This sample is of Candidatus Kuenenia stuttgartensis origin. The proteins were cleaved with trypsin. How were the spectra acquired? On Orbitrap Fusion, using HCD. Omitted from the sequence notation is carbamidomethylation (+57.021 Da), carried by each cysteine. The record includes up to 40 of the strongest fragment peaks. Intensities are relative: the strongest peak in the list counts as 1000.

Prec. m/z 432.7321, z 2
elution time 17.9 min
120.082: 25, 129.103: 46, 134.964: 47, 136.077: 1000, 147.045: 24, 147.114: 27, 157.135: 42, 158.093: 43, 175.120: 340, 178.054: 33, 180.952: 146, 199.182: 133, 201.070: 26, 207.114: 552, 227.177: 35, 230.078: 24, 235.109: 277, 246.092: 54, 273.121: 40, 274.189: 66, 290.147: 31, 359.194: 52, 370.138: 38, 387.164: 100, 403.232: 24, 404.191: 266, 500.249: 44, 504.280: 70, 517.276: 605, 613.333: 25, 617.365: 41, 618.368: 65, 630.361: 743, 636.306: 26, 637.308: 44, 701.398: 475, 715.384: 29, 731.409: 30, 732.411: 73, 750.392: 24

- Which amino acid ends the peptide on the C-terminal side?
  R, that is, arginine.

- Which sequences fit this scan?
  YAIINDR (99%)

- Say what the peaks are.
  136.08: imm. Y; 158.09: y1-NH3; 175.12: y1; 199.18: int. II-CO; 207.11: a2; 227.18: int. II; 230.08: int. ND; 235.11: b2; 273.12: y2-NH3; 290.15: y2; 387.16: y3-NH3; 404.19: y3; 500.25: y4-NH3; 517.28: y4; 613.33: y5-NH3; 630.36: y5; 701.40: y6

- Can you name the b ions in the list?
  b2.

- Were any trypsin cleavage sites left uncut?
  No missed sites.

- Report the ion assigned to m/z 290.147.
  The identity of the m/z 290.147 peak is y2: the last 2 residues (DR), charge 1+.

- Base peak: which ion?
  The identity of the m/z 136.077 peak is imm. Y: the immonium ion of tyrosine.